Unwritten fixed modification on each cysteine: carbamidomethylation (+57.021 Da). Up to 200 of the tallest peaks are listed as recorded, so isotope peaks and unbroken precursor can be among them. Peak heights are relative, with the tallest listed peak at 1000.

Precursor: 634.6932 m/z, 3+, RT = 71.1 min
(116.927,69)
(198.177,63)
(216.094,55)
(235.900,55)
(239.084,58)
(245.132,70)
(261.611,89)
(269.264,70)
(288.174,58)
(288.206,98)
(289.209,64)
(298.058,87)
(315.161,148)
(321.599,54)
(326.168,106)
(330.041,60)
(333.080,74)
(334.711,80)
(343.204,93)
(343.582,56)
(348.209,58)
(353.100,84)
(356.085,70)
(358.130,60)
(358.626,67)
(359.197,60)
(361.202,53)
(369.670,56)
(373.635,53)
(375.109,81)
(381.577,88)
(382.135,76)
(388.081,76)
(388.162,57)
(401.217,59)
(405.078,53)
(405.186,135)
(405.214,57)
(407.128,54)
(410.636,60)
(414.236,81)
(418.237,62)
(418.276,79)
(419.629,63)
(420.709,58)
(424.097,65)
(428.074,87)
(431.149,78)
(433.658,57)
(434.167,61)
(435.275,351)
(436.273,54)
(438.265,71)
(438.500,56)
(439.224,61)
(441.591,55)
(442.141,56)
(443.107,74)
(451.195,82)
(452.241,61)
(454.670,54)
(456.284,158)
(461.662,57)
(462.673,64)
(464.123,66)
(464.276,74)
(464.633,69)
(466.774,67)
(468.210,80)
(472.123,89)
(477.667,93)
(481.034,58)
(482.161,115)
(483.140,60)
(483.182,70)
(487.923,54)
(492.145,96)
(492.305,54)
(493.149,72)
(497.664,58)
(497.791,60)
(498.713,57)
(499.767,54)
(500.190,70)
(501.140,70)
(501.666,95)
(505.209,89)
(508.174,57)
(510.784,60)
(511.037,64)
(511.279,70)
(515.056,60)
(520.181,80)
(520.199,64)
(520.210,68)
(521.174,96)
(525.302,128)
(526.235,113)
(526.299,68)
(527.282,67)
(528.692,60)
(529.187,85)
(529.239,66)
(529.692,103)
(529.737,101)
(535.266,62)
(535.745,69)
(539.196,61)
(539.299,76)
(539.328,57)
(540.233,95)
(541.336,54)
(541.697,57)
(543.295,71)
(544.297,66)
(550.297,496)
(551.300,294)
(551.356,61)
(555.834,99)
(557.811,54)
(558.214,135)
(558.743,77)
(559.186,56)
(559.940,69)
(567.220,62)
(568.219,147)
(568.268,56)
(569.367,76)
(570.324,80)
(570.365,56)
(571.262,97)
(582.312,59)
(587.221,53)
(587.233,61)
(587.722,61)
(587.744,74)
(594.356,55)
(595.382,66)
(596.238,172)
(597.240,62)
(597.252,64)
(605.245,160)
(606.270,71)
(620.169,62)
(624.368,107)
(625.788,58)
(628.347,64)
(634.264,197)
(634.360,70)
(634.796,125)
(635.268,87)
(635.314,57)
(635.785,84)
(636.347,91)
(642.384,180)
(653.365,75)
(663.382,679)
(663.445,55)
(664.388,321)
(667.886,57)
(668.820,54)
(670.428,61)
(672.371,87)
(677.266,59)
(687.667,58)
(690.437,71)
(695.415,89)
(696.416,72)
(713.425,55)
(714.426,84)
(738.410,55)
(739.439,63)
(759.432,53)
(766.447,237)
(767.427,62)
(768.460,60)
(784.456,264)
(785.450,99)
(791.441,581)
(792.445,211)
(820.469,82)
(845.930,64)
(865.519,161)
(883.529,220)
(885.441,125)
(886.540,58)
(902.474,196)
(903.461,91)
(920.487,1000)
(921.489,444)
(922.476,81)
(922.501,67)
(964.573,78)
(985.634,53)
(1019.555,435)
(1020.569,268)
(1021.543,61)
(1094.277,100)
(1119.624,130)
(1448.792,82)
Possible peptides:
1) LQTLISGAVVEQLDFLR, very strong
Molecular formula: C86H144N22O26
Calculated mass: 1901.0622 Da
Explained intensity: 36%
Backbone bonds with an ion: 12 of 16
Neutral mass: 1901.058 Da
Order not shown by the fragments: L1-T3, S6-G7, L16-R17
Peak identities: 288.206 = y2+, 435.275 = y3+, 550.297 = y4+, 663.382 = y5+, 791.441 = y6+, 920.487 = y7+, 1019.555 = y8+, 343.204 = b3+, 456.284 = b4+, 569.367 = b5+, 713.425 = b7+, 784.456 = b8+, 883.529 = b9+, 902.474 = y7-H2O+, 903.461 = y7-NH3+, 452.241 = y7-NH3++, 326.168 = b3-NH3+, 438.265 = b4-H2O+, 551.356 = b5-H2O+, 695.415 = b7-H2O+, 766.447 = b8-H2O+, 767.427 = b8-NH3+, 865.519 = b9-H2O+, 964.573 = b10-H2O+, 551.300 = y4+ M+1, 570.365 = b5+ M+1, 664.388 = y5+ M+1, 696.416 = b7-H2O+ M+1, 792.445 = y6+ M+1, 921.489 = y7+ M+1

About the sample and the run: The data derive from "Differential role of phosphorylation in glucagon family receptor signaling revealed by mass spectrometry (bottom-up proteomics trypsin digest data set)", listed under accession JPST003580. Species sampled: Homo sapiens. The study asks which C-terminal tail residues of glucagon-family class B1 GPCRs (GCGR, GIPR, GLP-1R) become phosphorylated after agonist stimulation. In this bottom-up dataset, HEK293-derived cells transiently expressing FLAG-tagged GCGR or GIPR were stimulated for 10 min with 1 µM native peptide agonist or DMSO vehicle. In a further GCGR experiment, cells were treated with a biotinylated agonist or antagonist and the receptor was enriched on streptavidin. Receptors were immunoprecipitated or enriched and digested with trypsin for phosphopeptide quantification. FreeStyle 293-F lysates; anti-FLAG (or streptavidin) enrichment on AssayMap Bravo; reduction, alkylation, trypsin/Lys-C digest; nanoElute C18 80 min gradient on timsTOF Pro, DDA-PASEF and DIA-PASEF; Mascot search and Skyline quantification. Experimental condition: strain: FreeStyle 293-F; material: cells; treatment: biotinylated GCGR agonist; dose: 1 µM; time: 10 min. Proteins were cut into peptides with trypsin.